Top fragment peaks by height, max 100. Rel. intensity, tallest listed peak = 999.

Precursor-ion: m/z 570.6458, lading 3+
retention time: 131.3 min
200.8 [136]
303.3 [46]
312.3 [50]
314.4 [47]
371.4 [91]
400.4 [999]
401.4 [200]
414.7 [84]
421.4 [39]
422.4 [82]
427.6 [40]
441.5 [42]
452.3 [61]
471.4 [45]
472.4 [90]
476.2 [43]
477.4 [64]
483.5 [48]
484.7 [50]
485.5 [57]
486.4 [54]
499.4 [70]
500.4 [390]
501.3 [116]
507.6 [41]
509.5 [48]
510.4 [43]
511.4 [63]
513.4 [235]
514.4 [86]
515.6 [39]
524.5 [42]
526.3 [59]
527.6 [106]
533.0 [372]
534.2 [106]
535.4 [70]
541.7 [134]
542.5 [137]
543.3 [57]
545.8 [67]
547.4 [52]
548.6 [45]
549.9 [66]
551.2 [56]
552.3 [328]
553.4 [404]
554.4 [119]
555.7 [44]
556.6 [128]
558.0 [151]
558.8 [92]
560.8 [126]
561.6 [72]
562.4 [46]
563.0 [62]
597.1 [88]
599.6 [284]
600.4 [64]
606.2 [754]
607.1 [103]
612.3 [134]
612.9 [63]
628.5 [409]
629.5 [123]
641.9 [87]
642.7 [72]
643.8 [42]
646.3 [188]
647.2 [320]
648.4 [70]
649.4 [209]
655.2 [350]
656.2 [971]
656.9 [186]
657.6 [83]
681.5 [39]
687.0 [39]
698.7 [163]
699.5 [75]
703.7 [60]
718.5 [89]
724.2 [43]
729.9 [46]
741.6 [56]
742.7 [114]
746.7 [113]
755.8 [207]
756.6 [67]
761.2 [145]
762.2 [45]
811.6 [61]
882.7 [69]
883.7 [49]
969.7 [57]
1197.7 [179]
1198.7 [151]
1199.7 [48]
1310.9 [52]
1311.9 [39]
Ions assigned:
y(4)++: 200.8
y(3): 303.3
b(3): 314.4
y(7)++: 371.4
y(4): 400.4
y(4) isotope: 401.4
y(8)++: 414.7
y(9)++: 471.4
a(4): 472.4
b(9)++: 485.5
b(4): 500.4
b(4) isotope: 501.3
y(5): 513.4
y(5) isotope: 514.4
b(10)-H2O++: 533.0
b(10)++: 541.7
y(12)-H2O++: 597.1
b(11)++: 599.6
y(12)++: 606.2
y(6): 628.5
y(6) isotope: 629.5
b(12)-H2O++: 647.2
b(12)++: 656.2
y(7): 741.6
y(14)-H2O++: 746.7
y(14)++: 755.8
b(8): 882.7
b(8) isotope: 883.7
b(9): 969.7
b(11): 1197.7
b(11) isotope: 1198.7
b(12): 1310.9
b(12) isotope: 1311.9
Candidate sequences:
  TVLWPN[Deamidated]GLSLDIPAGR | 0.95
Chemical formula: C78H124N20O23; Calculated monoisotopic mass: 1708.9148 Da; Precursor error: +0.4 ppm; Intensity explained: 54%; Backbone bonds with an ion: 10 of 15; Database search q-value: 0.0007; Source protein: Prolow-density lipoprotein receptor-related protein 1 (LRP1, Q07954)

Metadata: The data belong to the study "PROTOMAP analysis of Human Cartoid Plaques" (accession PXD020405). Sample from Homo sapiens. Conditions of this sample: material: carotid atherosclerotic plaque tissue; clinical group: carotid atherosclerosis; method: SDS-PAGE in-gel tryptic digest, label-free LC-MS/MS; fraction: gel band 1. The peptides result from digestion with trypsin. The technique used to fragment the peptides was CID. Fragment masses are of low resolution, good to about 0.5 m/z.